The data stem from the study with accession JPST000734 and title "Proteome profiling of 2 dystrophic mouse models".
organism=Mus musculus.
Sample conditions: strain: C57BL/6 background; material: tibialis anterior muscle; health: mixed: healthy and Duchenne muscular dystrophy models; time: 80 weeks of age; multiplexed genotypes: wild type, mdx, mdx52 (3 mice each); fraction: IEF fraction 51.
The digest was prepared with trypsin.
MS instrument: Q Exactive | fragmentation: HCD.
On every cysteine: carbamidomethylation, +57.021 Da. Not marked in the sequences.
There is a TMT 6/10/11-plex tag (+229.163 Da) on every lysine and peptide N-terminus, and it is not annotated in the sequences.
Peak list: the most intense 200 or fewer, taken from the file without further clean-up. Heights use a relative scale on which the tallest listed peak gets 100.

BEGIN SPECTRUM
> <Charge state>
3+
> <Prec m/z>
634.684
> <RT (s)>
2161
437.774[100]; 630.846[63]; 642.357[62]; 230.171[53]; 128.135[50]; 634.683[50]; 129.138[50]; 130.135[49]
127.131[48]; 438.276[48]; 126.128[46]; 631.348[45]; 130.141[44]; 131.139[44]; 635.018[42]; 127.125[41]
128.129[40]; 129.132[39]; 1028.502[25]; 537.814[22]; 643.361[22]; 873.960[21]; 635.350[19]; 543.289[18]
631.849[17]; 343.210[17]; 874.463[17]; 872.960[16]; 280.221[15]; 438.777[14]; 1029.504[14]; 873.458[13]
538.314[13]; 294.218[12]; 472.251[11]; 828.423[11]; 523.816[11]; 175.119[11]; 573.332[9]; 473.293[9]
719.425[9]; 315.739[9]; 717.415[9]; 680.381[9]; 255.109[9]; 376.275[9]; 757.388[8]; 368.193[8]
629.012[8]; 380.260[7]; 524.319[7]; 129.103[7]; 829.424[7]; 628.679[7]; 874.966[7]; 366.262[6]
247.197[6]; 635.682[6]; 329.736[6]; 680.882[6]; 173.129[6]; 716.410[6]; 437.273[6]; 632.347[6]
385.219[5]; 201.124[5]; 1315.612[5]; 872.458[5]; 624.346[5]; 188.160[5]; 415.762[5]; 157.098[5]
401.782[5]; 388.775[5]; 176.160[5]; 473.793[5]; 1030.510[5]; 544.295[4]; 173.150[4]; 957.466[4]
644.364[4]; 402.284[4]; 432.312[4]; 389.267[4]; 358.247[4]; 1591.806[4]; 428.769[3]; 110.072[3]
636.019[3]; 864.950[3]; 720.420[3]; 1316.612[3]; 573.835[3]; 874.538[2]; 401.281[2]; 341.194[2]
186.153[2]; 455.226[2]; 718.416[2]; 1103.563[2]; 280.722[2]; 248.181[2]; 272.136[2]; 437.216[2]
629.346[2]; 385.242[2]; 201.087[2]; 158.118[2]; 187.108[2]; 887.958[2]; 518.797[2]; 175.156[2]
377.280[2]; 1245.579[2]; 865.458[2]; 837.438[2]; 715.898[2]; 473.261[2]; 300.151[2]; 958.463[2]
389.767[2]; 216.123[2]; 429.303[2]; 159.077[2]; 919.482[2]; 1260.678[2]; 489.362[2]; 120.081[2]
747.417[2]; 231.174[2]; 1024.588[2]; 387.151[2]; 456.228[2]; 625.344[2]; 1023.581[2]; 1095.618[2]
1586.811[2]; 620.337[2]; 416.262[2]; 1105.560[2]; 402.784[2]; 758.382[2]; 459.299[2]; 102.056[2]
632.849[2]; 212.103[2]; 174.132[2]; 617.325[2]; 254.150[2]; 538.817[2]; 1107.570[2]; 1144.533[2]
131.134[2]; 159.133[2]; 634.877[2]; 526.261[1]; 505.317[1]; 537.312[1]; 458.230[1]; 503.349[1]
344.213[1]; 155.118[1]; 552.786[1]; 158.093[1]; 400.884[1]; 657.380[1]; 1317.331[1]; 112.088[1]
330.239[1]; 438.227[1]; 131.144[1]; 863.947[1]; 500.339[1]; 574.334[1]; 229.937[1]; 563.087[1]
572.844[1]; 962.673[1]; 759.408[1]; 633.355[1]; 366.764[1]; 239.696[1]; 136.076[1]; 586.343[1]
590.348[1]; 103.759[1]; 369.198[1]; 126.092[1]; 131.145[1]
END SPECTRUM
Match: KATDAEADVASLN(-17.03)R, favoured, 75%
Measured neutral mass: 1901.030 Da
Annotation:
- b4 2+, 437.77
- b8 2+, 630.85
- y6, 642.36
- intact tag, 230.17
- tag reporter, 128.14
- prec 3+, 634.68
- tag reporter, 129.14
- tag reporter, 130.14
- tag reporter, 127.13
- b4 2+ isotope, 438.28
- tag reporter, 126.13
- b8 2+ isotope, 631.35
- tag reporter, 130.14
- tag reporter, 131.14
- prec 3+ isotope, 635.02
- tag reporter, 127.13
- tag reporter, 128.13
- tag reporter, 129.13
- y10, 1028.50
- b6 2+, 537.81
- y6 isotope, 643.36
- prec 3+ 2nd isotope, 635.35
- y5, 543.29
- b8 2+ 2nd isotope, 631.85
- b4 2+ 2nd isotope, 438.78
- y10 isotope, 1029.50
- b6 2+ isotope, 538.31
- b1 2+, 294.22
- y4, 472.25
- y8, 828.42
- y1, 175.12
- b7 2+, 573.33
- b5 2+, 473.29
- b9 2+, 680.38
- y2-NH3, 255.11
- y7, 757.39
- y3-NH3, 368.19
- prec-H2O 3+ isotope, 629.01
- b3 2+, 380.26
- y8 isotope, 829.42
- prec-H2O 3+, 628.68
- prec 3+ 3rd isotope, 635.68
- b2 2+, 329.74
- b9 2+ isotope, 680.88
- int(SL-CO), 173.13
- b8 2+ 3rd isotope, 632.35
- y3, 385.22
- int(SL), 201.12
- y13, 1315.61
- y6-H2O, 624.35
- b5 2+ isotope, 473.79
- y10 2nd isotope, 1030.51
- y5 isotope, 544.30
- y9, 957.47
- y6 2nd isotope, 644.36
- b4-H2O 2+, 428.77
- y13 isotope, 1316.61
- b7 2+ isotope, 573.84
- b4, 874.54
- y4-NH3, 455.23
- y2, 272.14
- prec-H2O 3+ 2nd isotope, 629.35
- int(AE), 201.09
- b10 2+, 715.90
- y9 isotope, 958.46
- int(AS), 159.08
- b8, 1260.68
- intact tag isotope, 231.17
- int(DAEA), 387.15
- y6-H2O isotope, 625.34
- E immonium, 102.06
- int(SL-CO) isotope, 174.13
- b6 2+ 2nd isotope, 538.82
- tag reporter, 131.13
- y5-NH3, 526.26
- y1-NH3, 158.09
- R-NH3 immonium, 112.09
- b2 2+ isotope, 330.24
- tag reporter, 131.14
- b7 2+ 2nd isotope, 574.33
- b11 2+, 759.41
- y3-NH3 isotope, 369.20
- tag reporter, 131.15